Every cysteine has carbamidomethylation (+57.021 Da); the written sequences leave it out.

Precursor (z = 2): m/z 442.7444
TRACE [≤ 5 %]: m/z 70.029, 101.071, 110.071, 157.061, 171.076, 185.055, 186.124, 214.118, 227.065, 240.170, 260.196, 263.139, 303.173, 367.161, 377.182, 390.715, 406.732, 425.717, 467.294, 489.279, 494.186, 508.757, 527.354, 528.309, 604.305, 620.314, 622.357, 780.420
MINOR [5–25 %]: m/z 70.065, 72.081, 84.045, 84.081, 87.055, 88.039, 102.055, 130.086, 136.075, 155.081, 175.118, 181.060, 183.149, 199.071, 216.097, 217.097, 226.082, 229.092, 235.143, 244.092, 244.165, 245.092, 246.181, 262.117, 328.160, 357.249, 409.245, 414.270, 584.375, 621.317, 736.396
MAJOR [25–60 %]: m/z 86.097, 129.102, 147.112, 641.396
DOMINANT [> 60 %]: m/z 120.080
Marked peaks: Imm-L/I = 86.097; y1 = 147.112; y1-H2O = 129.102; y7 = 641.396; Imm-K-NH3 = 84.081; Imm-P = 70.065; y4 = 414.270; y1-NH3 = 130.086; a2 = 216.097; Imm-E-H2O = 84.045; Imm-E = 102.055; a1 = 87.055; b2-H2O = 226.082; y3 = 357.249; y6 = 584.375; b2 = 244.092; y5 = 527.354; b2-NH3 = 227.065; y2 = 260.196
Candidate sequences:
  NEGGLGPIK: secure, 99%
Mods: none
Chemical formula: C38H65N11O13
Explained intensity: 47%
Cleavages seen: 7 of 8
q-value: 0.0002
Order not shown by the fragments: N1-E2

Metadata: The analysed material came from Mytilus edulis. Recorded for this sample: material: digestive gland mitochondria; extract: phosphoprotein enrichment; treatment: hypoxia-reoxygenation (10 min anoxia, 15 min reoxygenation). enzyme=trypsin. The spectra were recorded on Q Exactive.